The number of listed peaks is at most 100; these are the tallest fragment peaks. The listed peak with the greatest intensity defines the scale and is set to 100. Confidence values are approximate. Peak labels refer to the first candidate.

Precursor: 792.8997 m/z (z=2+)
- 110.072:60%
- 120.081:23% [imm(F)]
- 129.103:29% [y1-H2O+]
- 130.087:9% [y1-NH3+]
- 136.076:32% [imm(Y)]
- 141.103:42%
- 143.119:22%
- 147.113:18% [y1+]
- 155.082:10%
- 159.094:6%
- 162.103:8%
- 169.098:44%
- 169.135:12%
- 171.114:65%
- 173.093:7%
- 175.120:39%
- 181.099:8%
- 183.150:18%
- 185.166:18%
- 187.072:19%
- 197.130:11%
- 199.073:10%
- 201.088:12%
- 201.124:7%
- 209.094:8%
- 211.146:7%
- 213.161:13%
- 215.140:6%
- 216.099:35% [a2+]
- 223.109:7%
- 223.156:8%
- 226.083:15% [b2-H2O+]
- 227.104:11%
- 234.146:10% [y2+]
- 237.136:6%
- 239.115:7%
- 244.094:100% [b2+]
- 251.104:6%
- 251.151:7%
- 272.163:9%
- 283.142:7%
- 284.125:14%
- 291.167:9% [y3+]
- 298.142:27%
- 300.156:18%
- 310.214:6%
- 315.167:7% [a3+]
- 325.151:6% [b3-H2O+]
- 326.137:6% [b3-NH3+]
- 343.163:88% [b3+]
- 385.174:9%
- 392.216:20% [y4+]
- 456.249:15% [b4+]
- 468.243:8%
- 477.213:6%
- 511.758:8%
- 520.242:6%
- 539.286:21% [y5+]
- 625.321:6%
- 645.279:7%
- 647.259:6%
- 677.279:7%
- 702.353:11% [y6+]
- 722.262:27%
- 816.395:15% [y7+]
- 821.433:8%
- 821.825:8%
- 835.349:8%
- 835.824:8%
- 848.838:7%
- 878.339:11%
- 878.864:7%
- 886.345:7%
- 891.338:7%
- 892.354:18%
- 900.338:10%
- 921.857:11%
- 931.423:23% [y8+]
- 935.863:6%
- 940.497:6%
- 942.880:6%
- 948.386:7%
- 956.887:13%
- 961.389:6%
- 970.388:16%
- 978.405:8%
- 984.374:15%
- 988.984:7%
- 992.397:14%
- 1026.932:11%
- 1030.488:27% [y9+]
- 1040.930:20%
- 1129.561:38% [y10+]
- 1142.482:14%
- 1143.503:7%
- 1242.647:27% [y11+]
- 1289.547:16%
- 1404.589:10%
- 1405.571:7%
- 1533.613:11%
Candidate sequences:
1. NEVIVVDNYFTGSK [near certain, 99%]
Molecular formula: C71H109N17O24
Calculated monoisotopic mass: 1583.7831 Da
Precursor mass error: +1.1 ppm
Cleavages seen: 12 of 13
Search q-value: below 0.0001
Neutral mass: 1583.785 Da

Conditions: Digestion was done with trypsin. Fragmentation by HCD.